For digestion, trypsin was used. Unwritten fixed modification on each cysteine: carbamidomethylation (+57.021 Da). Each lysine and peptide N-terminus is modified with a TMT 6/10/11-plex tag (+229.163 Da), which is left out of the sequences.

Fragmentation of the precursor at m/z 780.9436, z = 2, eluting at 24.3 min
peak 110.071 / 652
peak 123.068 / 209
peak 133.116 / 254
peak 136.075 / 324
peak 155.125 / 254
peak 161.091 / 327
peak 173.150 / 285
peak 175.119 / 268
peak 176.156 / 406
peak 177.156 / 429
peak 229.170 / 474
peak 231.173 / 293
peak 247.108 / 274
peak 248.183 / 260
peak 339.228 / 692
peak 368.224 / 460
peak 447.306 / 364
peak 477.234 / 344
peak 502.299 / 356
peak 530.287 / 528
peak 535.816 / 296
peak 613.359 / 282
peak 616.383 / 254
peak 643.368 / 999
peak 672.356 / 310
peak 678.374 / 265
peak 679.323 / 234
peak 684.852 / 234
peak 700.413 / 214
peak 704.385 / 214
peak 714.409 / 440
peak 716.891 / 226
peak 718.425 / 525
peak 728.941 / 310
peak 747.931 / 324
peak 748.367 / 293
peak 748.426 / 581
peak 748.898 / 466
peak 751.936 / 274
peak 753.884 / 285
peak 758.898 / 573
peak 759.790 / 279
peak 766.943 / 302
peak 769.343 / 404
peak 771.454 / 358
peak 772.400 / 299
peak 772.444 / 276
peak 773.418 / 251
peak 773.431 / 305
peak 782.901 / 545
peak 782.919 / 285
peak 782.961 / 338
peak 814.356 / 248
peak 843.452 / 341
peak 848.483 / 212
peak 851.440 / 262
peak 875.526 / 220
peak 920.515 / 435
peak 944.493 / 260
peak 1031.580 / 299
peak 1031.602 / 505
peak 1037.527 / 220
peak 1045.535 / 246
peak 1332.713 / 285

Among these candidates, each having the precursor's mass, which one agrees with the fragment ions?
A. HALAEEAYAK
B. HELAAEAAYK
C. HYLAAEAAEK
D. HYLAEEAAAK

The answer is D. Matched b and y fragment ions: 1 for A, 0 for B, 4 for C and 7 for D.

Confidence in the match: very likely
What each peak is: 643.368 is b3+, 339.228 is a1+, 110.071 is imm. H, 530.287 is b2+, 718.425 is y5+, 1031.602 is y8+, 714.409 is b4+, 447.306 is y2+, 502.299 is a2+, 477.234 is YLAE internal, 843.452 is b5+, 136.075 is imm. Y, 700.413 is y5-H2O+